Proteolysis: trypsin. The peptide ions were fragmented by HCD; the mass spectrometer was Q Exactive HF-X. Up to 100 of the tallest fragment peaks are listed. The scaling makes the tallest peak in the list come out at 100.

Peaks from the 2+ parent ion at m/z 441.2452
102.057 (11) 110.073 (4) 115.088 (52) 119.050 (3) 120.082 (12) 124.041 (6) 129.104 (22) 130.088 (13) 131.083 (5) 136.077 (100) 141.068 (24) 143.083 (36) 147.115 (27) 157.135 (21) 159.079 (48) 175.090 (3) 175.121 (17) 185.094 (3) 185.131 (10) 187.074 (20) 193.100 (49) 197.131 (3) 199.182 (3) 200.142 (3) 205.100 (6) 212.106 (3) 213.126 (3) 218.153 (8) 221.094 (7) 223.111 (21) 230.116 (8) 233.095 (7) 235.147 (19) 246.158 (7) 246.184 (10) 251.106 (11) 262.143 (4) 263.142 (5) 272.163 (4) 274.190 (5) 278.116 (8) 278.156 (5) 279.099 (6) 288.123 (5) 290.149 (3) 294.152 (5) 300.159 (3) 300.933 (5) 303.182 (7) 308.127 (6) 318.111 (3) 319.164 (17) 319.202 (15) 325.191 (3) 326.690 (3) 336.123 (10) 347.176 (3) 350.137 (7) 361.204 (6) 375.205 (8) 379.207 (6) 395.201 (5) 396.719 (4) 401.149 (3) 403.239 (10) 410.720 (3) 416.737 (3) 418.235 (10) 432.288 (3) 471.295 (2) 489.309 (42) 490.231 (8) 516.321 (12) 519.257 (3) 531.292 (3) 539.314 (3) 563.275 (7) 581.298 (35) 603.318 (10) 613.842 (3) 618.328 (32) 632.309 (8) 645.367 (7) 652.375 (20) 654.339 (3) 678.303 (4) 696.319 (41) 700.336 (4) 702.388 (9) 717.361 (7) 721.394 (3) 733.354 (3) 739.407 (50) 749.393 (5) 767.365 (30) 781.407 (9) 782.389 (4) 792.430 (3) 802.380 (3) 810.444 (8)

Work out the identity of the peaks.
147.115 = y1 +K, 218.153 = y2 +A, 319.202 = y3 +T, 432.288 = y4 +L, 489.309 = y5 +G, 652.375 = y6 +Y, 326.690 = y6²⁺, 739.407 = y7 +S, 810.444 = y8 +A, 143.083 = b2 +AA, 230.116 = b3 +S, 129.104 = y1-H2O, 130.088 = y1-NH3, 200.142 = y2-H2O, 471.295 = y5-H2O, 721.394 = y7-H2O, 361.204 = y7-H2O²⁺, 792.430 = y8-H2O, 396.719 = y8-H2O²⁺, 212.106 = b3-H2O, 717.361 = b8-H2O, 115.088 = a2, 272.163 = GLT internal, 308.127 = SYG internal, 136.077 = Imm-Y

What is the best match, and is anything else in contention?
AASYGLTAK, 0.99

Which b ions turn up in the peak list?
b2 and b3.

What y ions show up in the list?
y1, y2, y3, y4, y5, y6, y7 and y8.

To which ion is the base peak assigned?
The signal at m/z 136.077 corresponds to Imm-Y, namely the immonium ion of tyrosine.

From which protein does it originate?
ABC transporter permease (KII88_02880, A0AB35FYQ9, Leuconostoc gelidum), residues 135 to 143; it is shared, with other genes numbering 3.